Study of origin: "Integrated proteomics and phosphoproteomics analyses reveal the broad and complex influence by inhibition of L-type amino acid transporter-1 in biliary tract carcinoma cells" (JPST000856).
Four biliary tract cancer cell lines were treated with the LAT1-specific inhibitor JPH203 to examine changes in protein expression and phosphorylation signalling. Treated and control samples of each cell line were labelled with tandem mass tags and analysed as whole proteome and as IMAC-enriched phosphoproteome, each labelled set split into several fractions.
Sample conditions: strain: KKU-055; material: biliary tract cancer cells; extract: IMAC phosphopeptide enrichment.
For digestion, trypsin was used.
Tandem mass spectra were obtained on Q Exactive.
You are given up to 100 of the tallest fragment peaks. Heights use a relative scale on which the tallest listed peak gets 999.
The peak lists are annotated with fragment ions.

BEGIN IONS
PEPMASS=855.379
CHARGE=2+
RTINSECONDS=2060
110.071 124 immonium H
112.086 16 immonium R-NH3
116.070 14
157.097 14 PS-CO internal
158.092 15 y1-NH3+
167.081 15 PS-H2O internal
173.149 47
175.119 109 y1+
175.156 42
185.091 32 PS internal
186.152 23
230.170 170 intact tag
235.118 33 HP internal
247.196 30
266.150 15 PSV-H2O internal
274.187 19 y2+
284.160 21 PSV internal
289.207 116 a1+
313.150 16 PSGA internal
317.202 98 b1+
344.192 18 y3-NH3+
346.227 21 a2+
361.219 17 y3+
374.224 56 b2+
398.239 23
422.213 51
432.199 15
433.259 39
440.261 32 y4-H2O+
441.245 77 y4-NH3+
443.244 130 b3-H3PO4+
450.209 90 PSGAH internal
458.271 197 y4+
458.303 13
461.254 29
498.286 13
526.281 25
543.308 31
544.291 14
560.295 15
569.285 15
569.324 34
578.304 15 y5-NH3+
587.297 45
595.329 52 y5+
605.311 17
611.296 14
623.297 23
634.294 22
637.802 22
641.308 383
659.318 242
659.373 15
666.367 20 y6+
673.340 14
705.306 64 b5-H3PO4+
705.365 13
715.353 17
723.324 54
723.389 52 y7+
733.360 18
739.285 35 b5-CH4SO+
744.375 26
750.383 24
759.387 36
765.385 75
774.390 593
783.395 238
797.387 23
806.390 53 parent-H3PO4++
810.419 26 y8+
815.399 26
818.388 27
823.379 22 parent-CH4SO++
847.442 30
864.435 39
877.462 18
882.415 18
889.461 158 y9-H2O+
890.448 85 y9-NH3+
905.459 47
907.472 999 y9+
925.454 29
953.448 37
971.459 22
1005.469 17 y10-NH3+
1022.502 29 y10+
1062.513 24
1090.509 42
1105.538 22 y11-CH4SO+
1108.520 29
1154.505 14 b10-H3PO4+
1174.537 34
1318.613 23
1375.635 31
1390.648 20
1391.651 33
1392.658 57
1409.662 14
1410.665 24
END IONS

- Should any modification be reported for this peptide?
  Yes (a TMT 6/10/11-plex tag on the N-terminus, phosphorylation on S3 and oxidation on M4).

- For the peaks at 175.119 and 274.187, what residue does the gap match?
  The match is valine (V): gap 99.068, residue mass 99.068.

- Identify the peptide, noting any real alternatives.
  (+229.16)-SGS(+79.97)M(+15.99)DPSGAHPSVR (prob. 99%)

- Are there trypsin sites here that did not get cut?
  Missed cleavages: none.

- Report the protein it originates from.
  KH domain-containing, RNA-binding, signal transduction-associated protein 1 (KHDRBS1, Q07666), residues 18 to 31.

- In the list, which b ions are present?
  b1 and b2.

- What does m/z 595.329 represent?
  m/z 595.329 = y5+; the last 5 residues (HPSVR), charge 1+.